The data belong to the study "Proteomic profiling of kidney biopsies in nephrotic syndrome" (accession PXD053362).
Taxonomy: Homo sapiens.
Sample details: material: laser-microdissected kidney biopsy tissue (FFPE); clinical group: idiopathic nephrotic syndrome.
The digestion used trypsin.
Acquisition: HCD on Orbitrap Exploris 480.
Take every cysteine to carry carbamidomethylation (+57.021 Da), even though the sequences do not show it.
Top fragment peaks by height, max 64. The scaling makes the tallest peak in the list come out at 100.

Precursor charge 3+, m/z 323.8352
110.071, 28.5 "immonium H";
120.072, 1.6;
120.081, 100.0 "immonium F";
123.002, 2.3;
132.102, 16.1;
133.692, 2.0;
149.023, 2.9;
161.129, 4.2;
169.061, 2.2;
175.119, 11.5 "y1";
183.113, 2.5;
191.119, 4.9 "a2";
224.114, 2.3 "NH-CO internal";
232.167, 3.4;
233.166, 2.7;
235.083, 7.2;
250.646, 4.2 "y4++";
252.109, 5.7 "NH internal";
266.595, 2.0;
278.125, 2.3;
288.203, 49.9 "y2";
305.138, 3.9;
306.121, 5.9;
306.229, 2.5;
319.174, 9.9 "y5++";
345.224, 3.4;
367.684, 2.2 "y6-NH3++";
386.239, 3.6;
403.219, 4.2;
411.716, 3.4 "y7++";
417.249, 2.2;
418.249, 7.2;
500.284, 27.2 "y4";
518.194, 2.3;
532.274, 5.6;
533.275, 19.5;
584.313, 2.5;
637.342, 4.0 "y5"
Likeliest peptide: FANHPDLR, 98%
Elemental formula: C43H64N14O12
Calculated monoisotopic mass: 968.4828 Da
Precursor mass error: +1.0 ppm
Explained intensity: 69%
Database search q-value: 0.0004
Source protein: NADH dehydrogenase [ubiquinone] iron-sulfur protein 3, mitochondrial (NDUFS3, O75489)
Location: 178-185
Taxon: Homo sapiens
Precursor neutral mass: 968.484 Da
Cleavage: one end was not made by the enzyme
Order taken from the database: A2-N3, P5-D6